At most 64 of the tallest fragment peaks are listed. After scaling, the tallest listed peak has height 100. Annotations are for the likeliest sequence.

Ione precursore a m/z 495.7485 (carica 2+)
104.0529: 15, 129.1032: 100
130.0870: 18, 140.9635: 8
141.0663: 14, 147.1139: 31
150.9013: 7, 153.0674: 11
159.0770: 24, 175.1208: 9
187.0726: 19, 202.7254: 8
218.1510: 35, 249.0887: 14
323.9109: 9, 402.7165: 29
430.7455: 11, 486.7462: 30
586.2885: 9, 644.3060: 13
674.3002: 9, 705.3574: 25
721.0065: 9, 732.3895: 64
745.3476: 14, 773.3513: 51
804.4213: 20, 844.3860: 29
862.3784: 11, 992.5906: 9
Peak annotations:
* 129.10 = y1-H2O
* 130.09 = y1-NH3
* 147.11 = y1
* 159.08 = a2
* 187.07 = b2
* 218.15 = y2
* 402.72 = y7²⁺
* 486.75 = precursor-H2O²⁺
* 644.31 = b6
* 705.36 = y6
* 745.35 = a7
* 773.35 = b7
* 804.42 = y7
* 844.39 = b8
Leading candidate: GEVSRDEAK - 99%
Modifications: none | Error: +4.7 ppm | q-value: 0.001 | Residues the ladder does not order: G1-E2, S4-D6

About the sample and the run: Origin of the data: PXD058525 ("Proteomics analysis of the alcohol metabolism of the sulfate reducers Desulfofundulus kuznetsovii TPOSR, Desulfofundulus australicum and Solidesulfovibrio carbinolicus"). Enzyme used for proteolysis: trypsin. Mass spectrometer Orbitrap Exploris 480, fragmentation HCD.